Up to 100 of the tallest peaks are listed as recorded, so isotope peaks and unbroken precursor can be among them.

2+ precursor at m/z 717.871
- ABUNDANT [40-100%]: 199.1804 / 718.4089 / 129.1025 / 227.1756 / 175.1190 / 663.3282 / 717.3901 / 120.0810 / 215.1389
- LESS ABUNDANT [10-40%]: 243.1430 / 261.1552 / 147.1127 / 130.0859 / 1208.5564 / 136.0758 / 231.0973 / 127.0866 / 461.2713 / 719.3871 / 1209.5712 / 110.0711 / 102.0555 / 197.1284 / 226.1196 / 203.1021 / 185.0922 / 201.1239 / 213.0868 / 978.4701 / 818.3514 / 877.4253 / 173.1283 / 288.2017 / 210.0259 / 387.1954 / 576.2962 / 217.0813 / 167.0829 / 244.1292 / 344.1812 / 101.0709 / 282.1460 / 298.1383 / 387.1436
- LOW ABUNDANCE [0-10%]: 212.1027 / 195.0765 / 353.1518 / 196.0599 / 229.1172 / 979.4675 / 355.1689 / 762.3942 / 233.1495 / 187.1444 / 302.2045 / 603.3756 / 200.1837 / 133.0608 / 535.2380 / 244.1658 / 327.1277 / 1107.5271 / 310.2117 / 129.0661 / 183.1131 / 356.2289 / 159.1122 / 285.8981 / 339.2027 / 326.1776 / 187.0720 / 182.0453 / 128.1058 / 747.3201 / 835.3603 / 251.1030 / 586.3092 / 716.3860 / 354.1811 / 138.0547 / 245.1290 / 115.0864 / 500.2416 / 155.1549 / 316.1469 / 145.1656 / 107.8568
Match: ILTETDVSDSINK
Certainty: firm, 99%
Modified residues: none | Chemical formula: C60H103N15O25 | Theoretical neutral mass: 1433.7250 Da | Matched intensity: 40% | Bonds covered: 9 of 12 | Source protein: AP-2 complex subunit alpha (AP1alpha, B7FY75) | Location: 345-357 | Observed mass: 1433.727 Da | Residues the ladder does not order: T3-E4, S10-I11
Ions assigned:
y1 147.11
y2 261.16
y4 461.27
y5 576.30
y6 663.33
y7 762.39
y8 877.43
y9 978.47
y11 1208.56
b2 227.18
y1-H2O 129.10
y1-NH3 130.09
y2-H2O 243.14
y2-NH3 244.13
y3-H2O 356.23
b3-H2O 310.21
a2 199.18
TDV-H2O internal 298.14
TDV internal 316.15
LTE internal 344.18
imm(E) 102.06
a2 iso1 200.18
y9 iso1 979.47

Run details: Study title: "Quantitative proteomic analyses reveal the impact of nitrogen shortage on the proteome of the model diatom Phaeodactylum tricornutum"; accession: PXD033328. Sample: Phaeodactylum tricornutum. Experimental condition: strain: Pt1 CCMP2561; material: cells; time: 7 days. Protein digestion was performed with trypsin. Instrument: Q Exactive HF (fragmentation by HCD).